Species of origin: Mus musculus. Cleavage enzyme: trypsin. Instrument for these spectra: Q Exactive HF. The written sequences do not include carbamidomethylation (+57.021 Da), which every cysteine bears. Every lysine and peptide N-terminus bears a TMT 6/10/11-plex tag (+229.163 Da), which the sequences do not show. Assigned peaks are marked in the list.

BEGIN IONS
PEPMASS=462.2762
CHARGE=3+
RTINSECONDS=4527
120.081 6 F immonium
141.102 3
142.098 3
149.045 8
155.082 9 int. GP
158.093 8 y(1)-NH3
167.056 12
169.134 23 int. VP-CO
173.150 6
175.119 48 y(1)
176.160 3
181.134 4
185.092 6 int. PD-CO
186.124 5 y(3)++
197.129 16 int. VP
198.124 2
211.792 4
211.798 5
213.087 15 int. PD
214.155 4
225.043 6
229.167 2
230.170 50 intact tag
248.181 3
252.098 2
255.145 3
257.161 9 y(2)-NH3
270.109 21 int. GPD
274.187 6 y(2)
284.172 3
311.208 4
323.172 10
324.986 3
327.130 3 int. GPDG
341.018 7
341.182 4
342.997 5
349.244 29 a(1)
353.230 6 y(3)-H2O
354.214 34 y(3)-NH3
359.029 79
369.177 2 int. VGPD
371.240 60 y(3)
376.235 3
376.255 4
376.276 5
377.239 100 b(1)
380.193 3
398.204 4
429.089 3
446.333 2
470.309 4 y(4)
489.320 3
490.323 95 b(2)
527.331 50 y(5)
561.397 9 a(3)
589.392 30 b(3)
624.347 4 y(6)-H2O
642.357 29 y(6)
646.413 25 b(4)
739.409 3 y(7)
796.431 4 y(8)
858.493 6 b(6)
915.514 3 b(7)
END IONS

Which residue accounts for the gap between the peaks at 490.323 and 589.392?
The step is 99.069; valine (V) has residue mass 99.068 and matches it.

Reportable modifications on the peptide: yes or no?
Nope.

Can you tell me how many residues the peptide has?
Residues: 11.

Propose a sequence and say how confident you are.
FLVGPDGVPVR
Reliability: secure, 99%
Competing matches: none close